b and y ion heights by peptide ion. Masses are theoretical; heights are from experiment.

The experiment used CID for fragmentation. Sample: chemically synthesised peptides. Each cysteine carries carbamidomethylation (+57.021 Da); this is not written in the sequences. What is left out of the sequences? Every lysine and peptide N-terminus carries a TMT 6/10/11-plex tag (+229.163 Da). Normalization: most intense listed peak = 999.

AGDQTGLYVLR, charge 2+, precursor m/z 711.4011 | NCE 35
288.203 30 y2
301.207 90 b1
358.229 50 b2
387.271 20 y3
473.256 999 b3
475.277 20 y8++
550.335 40 y4
561.301 20 y10++
601.314 80 b4
663.419 50 y5
702.362 430 b5
720.440 70 y6
759.383 170 b6
821.488 130 y7
872.468 380 b7
949.547 899 y8
1035.531 220 b8
1064.573 60 y9
1121.595 170 y10
1134.599 180 b9
1247.683 170 b10

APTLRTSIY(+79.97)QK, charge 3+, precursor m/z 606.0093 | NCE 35
188.642 20 y1++
301.207 270 b1
376.276 300 y1
384.750 549 b5++
430.728 50 y4++
435.274 400 b6++
474.244 20 y5++
478.790 999 b7++
499.308 70 b3
504.334 140 y2
535.332 120 b8++
612.392 80 b4
656.847 140 b9++
659.360 60 y8++
709.884 160 y9++
720.876 170 b10++
747.364 300 y3
758.410 739 y10++
768.493 10 b5
860.448 629 y4
947.480 250 y5
956.573 10 b7
1048.528 120 y6
1069.657 10 b8

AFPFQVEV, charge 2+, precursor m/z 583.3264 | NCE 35
247.129 285 y2
301.207 95 b1
346.197 238 y3
448.276 428 b2
474.256 95 y4
545.328 238 b3
692.397 48 b4
718.377 190 y6
820.456 523 b5
919.524 999 b6
1048.567 48 b7

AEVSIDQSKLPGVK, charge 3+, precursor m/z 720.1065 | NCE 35
301.207 40 b1
376.276 170 y1
430.250 180 b2
475.344 30 y2
529.318 110 b3
532.366 50 y3
550.384 60 y6++
593.900 80 y7++
616.350 60 b4
629.418 999 y4
657.929 979 y8++
708.909 500 b9++
729.434 30 b5
742.502 170 y5
765.451 649 b10++
771.985 40 y10++
813.977 20 b11++
815.501 170 y11++
842.488 40 b12++
844.461 689 b6
865.035 210 y12++
892.022 150 b13++
929.556 140 y13++
972.520 40 b7
1059.552 40 b8
1099.760 10 y6
1529.894 40 b10

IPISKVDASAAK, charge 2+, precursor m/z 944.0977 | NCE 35
343.254 120 b1
376.276 90 y1
447.313 30 y2
518.350 40 y3
548.878 10 b6++
553.391 20 b3
605.382 40 y4
606.392 70 b7++
640.423 20 b4
641.910 10 b8++
667.906 40 y9++
676.419 380 y5
685.426 20 b9++
720.945 20 b10++
724.448 10 y10++
756.464 50 b11++
772.974 999 y11++
791.446 70 y6
890.514 50 y7
997.681 30 b5
1096.749 50 b6
1211.776 320 b7
1247.772 30 y8
1282.813 30 b8
1334.804 40 y9
1369.846 30 b9
1440.883 30 b10
1511.920 70 b11
1544.941 440 y11

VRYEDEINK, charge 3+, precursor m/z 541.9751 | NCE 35
243.174 20 b2++
329.239 10 b1
376.276 90 y1
389.226 100 b4++
446.740 999 b5++
490.319 300 y2
511.261 310 b6++
567.803 80 b7++
603.403 160 y3
624.825 110 b8++
648.403 10 b3
732.445 410 y4
847.472 50 y5
892.473 30 b5
1021.515 30 b6
1134.599 10 b7
1248.642 10 b8

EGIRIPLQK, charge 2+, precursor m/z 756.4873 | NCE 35
357.739 10 y4++
359.213 50 b1
376.276 220 y1
416.234 40 b2
492.332 30 y6++
504.334 70 y2
504.824 20 b7++
529.318 50 b3
548.874 20 y7++
568.853 130 b8++
577.385 999 y8++
617.418 40 y3
685.419 240 b4
714.471 490 y4
798.503 150 b5
827.555 200 y5
895.556 20 b6
983.656 40 y6
1008.640 50 b7
1096.740 20 y7
1136.699 210 b8
1153.762 110 y8

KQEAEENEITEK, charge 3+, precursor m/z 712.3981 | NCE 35
294.218 20 b1++
358.247 40 b2++
376.276 280 y1
422.768 310 b3++
458.287 150 b4++
505.318 280 y2
522.808 480 b5++
587.428 649 b1
606.366 999 y3
644.351 979 b7++
719.450 340 y4
765.414 759 b9++
815.938 210 b10++
844.529 50 b3
848.493 150 y5
880.459 200 b11++
915.566 50 b4
962.536 180 y6
1044.609 70 b5
1091.578 90 y7
1173.652 60 b6
1220.621 40 y8
1287.694 10 b7
1291.658 70 y9
1416.737 40 b8
1529.821 20 b9

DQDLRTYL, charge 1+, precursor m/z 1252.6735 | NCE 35
473.256 10 b2
552.314 100 y4
588.283 90 b3
665.398 999 y5
701.367 30 b4
780.425 30 y6
857.468 90 b5
908.484 779 y7
958.516 20 b6
1121.579 80 b7

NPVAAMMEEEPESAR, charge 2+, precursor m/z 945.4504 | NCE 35
333.188 98 y3
344.213 380 b1
441.266 98 b2
462.231 14 y4
473.709 28 y8++
539.229 56 y9++
540.334 253 b3
559.283 676 y5
611.371 338 b4
675.787 14 y12++
682.409 380 b5
688.326 267 y6
725.321 14 y13++
773.847 42 y14++
813.449 394 b6
817.369 281 y7
1073.532 239 b8
1077.452 310 y9
1202.575 295 b9
1208.492 338 y10
1279.529 366 y11
1331.617 506 b10
1350.566 408 y12
1449.635 70 y13
1546.688 999 y14
1557.713 70 b12
1644.745 14 b13
1715.782 56 b14